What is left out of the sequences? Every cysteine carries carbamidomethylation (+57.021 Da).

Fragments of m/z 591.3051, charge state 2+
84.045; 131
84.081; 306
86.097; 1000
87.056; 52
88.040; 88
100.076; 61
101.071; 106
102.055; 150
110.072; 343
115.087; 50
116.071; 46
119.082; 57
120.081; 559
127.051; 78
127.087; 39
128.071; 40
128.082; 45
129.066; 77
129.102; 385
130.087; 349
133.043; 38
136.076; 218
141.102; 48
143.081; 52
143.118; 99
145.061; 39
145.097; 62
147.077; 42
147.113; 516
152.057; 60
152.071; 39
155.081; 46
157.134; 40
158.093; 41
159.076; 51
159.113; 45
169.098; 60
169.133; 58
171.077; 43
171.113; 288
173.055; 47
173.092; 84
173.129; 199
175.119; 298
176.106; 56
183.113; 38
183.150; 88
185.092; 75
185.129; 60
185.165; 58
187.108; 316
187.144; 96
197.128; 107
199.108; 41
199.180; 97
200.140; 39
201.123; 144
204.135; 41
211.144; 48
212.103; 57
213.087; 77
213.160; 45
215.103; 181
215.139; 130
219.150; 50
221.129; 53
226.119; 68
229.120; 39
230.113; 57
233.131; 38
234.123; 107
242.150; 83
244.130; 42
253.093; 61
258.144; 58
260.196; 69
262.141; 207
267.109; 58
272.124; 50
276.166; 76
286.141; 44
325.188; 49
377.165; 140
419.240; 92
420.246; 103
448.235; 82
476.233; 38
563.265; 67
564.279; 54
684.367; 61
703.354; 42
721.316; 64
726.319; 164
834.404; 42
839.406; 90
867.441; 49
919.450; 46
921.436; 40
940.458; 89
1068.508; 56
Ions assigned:
| m/z | ion |
|---|---|
| 175.119 | y(1) +R |
| 448.235 | y(3) +CI |
| 563.265 | y(4) +D |
| 726.319 | y(5) +Y |
| 839.406 | y(6) +L |
| 940.458 | y(7) +T |
| 1068.508 | y(9) +GA |
| 171.113 | b(2) +LG |
| 242.150 | b(3) +A |
| 158.093 | y(1)-NH3 |
| 325.188 | b(4)-H2O |
| 143.118 | a(2) |
| 212.103 | int. GAT-H2O |
| 230.113 | int. GAT |
| 86.097 | imm(L/I) |
| 88.040 | imm(D) |
| 133.043 | imm(C(cam)) |
| 136.076 | imm(Y) |
Peptide call: LGATLYDCIR
Conf.: 99%
Chemical formula: C51H84N14O16S; Calculated monoisotopic mass: 1180.5910 Da; Error: +3.9 ppm; Matched intensity: 27%; Cleavages seen: 8 of 9; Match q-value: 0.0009; Measured neutral mass: 1180.596 Da; Order taken from the database: C8-I9

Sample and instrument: The study covers Caenorhabditis elegans and Homo sapiens. The protein sample was treated with trypsin for digestion. Fragmentation was carried out by HCD, with Q Exactive HF as the instrument.